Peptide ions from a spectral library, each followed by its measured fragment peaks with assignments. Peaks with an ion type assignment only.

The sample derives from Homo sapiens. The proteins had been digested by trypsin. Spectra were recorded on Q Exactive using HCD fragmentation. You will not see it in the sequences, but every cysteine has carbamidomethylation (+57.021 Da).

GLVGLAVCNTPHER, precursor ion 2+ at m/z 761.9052
1083.5065 1.000 [y9+]
913.4109 0.794 [y7+]
1012.4735 0.776 [y8+]
538.2789 0.530 [y4+]
1253.6283 0.514 [y11+]
753.3707 0.469 [y6+]
175.1212 0.425 [y1+]
171.1138 0.404 [b2+]
327.2082 0.316 [b4+]
143.1195 0.306 [a2+]
412.2962 0.287 [a5+]
511.3246 0.188 [b6+]
440.2922 0.180 [b5+]
270.1848 0.171 [b3+]
242.1535 0.170 [GLA internal]
110.0725 0.166 [imm. H]
Chance of being right: 99%